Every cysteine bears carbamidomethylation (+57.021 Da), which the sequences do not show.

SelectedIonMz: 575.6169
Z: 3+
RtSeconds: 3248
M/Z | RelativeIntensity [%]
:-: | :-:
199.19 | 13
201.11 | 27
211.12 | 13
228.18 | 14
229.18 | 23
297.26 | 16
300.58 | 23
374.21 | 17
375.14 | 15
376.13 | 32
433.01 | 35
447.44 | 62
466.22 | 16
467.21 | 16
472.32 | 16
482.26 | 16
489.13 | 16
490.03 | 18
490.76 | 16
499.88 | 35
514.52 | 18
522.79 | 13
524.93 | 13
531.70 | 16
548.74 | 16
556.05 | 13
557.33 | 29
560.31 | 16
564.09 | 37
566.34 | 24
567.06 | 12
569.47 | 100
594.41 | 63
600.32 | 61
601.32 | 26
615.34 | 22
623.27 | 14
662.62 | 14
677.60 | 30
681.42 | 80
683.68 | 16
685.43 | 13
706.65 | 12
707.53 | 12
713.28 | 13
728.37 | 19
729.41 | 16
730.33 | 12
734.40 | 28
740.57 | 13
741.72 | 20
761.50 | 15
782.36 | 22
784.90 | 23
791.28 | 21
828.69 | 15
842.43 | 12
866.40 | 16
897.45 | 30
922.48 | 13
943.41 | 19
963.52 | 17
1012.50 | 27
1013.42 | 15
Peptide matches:
  ARFPQLDDTSFANSR [0.99]
PTMs: none
Formula: C74H113N23O25
Monoisotopic mass: 1723.8278 Da
Precursor mass error: +0.6 ppm
Share of listed intensity explained: 36%
Protein match: Fatty acid synthase (Fasn, P19096)
Organism: Mus musculus
Neutral mass: 1723.829 Da
Termini: one end was not made by the enzyme
Annotated peaks:
| m/z | ion |
|---|---|
| 211.12 | b2-NH3 |
| 228.18 | b2 |
| 376.13 | y3 |
| 447.44 | y4 |
| 472.32 | b4 or b8++ |
| 522.79 | b9++ |
| 566.34 | b10++ |
| 594.41 | y5 |
| 600.32 | b5 |
| 601.32 | b5 isotope |
| 681.42 | y6 |
| 713.28 | b6 |
| 782.36 | y7 |
| 897.45 | y8 |
| 943.41 | b8 |
| 1012.50 | y9 |
| 1013.42 | y9 isotope |

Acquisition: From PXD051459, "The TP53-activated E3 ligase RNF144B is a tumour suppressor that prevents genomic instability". The biological material was derived from Mus musculus. Proteolysis was carried out with trypsin. Spectra were acquired by HCD fragmentation; the instrument was Orbitrap Eclipse. Fragment masses are of low resolution, good to about 0.5 m/z.